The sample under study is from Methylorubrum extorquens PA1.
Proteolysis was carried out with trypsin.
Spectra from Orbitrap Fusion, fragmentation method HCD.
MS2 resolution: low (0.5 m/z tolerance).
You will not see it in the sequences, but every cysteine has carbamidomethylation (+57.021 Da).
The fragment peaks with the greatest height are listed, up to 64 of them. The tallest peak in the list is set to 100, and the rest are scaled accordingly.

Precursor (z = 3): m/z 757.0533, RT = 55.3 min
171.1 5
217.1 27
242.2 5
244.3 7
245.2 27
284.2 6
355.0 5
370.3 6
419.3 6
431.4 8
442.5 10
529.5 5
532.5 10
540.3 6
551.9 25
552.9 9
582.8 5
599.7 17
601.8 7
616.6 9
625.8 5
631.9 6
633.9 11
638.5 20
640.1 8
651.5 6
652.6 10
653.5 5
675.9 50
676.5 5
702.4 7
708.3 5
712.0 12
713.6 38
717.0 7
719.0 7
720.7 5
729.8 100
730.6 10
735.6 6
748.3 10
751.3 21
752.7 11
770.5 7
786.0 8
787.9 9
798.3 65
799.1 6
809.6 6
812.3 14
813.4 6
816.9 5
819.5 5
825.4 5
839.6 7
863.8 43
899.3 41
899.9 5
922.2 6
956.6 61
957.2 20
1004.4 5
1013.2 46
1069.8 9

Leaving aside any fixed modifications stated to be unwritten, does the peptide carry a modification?
Negative.

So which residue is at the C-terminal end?
Arginine (R).

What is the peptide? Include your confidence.
MLIDAMHPEETRVVTVQGSR, 99%

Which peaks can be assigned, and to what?
y10++: 551.9
y11++: 616.6
y13++: 729.8
y14++: 798.3
y14+++: 532.5
y15++: 863.8
y16++: 899.3
y16+++: 599.7
y17++: 956.6
y18++: 1013.2
y18+++: 675.9
y19++: 1069.8
b2: 245.2
b7: 812.3
a2: 217.1
parent-H2O+++: 751.3
b7 M+1: 813.4

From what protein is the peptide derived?
Ribonuclease E (rne, A0AAX3WBP7), residues 6 to 25.

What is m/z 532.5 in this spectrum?
Peak m/z 532.5 -> y14+++: the last 14 residues (HPEETRVVTVQGSR), charge 3+.

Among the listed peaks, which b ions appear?
b2 and b7.

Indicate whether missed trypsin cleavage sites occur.
It contains 1, located after R12.